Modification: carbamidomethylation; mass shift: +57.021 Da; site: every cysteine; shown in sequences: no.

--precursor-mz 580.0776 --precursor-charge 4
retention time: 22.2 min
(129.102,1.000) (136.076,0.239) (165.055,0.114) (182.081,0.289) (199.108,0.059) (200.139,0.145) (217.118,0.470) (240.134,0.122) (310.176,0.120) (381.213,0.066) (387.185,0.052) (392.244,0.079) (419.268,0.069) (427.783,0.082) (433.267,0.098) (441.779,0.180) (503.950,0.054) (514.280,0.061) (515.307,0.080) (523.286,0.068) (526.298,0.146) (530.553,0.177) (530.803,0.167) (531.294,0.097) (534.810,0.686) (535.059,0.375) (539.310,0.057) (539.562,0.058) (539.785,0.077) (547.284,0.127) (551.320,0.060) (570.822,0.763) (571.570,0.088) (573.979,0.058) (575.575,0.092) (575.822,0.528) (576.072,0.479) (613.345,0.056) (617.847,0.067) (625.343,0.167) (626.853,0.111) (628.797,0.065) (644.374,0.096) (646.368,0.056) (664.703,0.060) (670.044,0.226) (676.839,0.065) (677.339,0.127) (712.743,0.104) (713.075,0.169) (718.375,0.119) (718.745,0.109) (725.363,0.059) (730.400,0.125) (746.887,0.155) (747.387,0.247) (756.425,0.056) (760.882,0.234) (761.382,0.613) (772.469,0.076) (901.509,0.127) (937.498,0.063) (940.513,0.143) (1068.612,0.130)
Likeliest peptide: KKRIQEVGEPSKEEKAVAKY (prob. 99%)
Precursor error: +0.5 ppm | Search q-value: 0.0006 | Organism: Homo sapiens | Precursor neutral mass: 2316.281 Da | Residues the ladder does not order: R3-E6, G8-E9, P10-S11, E14-K15
Annotation:
y1	182.081
y2	310.176
y3	381.213
y5	551.320
y8	937.498
y11²⁺	625.343
y13²⁺	718.375
y19³⁺	730.400
b2²⁺	129.102
b6²⁺	392.244
b7²⁺	441.779
b9	1068.612
b9²⁺	534.810
b11²⁺	626.853
b13³⁺	503.950
b16³⁺	613.345
b17³⁺	646.368
b18³⁺	670.044
b19³⁺	712.743
b7-NH3²⁺	433.267
b9-NH3²⁺	526.298
b11-H2O²⁺	617.847
precursor-H2O⁴⁺	575.575
precursor-NH3⁴⁺	575.822
int. KA	200.139
int. KEE	387.185
imm. Y	136.076
precursor-NH3⁴⁺+i	576.072
b19³⁺+i	713.075

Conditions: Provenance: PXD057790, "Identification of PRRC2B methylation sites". The sample derives from Homo sapiens. The proteins underwent chymotrypsin digestion. Which instrument and fragmentation? Q Exactive and HCD.